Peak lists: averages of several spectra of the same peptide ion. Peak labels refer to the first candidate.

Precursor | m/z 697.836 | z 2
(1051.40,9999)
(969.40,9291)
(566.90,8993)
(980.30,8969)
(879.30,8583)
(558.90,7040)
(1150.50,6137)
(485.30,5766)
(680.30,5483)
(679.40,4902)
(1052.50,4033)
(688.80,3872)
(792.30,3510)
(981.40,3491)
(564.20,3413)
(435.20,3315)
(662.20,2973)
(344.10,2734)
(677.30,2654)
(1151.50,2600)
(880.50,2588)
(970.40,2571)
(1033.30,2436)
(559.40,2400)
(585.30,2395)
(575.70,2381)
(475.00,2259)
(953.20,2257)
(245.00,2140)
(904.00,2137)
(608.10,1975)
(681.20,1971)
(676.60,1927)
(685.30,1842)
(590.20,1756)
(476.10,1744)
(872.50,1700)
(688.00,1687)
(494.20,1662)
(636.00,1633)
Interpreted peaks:
m/z 435.20: y3 +MER
m/z 564.20: y4 +E
m/z 677.30: y5 +L
m/z 792.30: y6 +D
m/z 879.30: y7 +S
m/z 980.30: y8 +T
m/z 1051.40: y9 +A
m/z 1150.50: y10 +V
m/z 575.70: y10^2
m/z 245.00: b2 +ML
m/z 344.10: b3 +V
m/z 585.30: b6-H2O
m/z 688.80: precursor-H2O^2
m/z 981.40: y8 iso1
m/z 1052.50: y9 iso1
m/z 1151.50: y10 iso1
Leading candidate: MLVATSDLEMER, confident
Mods: none
Formula: C57H99N15O21S2
Theoretical neutral mass: 1393.6581 Da
Bond coverage: 8 of 11
Protein: L-2-hydroxyglutarate dehydrogenase (lhgD, P37339)
Order not shown by the fragments: M1-L2, M10-R12

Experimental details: Sample: Escherichia coli. MS/MS fragmentation: CID. Low-resolution MS/MS; allow 0.5 m/z on fragment masses.